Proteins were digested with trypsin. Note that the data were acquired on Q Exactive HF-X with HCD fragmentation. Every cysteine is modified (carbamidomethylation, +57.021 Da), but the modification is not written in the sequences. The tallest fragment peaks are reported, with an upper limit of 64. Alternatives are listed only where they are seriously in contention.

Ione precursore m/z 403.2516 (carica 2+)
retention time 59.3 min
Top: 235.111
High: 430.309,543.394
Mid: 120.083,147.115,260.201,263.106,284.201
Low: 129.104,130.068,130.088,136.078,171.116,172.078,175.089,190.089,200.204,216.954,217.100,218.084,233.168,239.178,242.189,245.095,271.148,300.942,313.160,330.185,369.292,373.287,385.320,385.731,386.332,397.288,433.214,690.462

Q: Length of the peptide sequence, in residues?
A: A total of 7 residues.

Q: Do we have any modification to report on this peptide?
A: No, none to report.

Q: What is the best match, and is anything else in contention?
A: DFLGLLK
ID confidence: secure

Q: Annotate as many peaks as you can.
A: {"147.12": "y1", "260.20": "y2", "373.29": "y3", "430.31": "y4", "543.39": "y5", "690.46": "y6", "263.11": "b2", "433.21": "b4", "129.10": "y1-H2O", "130.09": "y1-NH3", "242.19": "y2-H2O", "245.10": "b2-H2O", "235.11": "a2", "171.12": "int. LG", "284.20": "int. LGL", "397.29": "int. LGLL", "120.08": "imm(F)"}

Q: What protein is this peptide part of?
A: Energy-coupling factor transporter ATPase (RAK27_04010, A0AAW9JVY5, Carnobacterium maltaromaticum), residues 180 to 186 (not unique: other genes encoding it, 2).

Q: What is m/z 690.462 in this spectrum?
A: Assignment for m/z 690.462: y6, i.e. the last 6 residues (FLGLLK), charge 1+.

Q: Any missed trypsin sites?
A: No.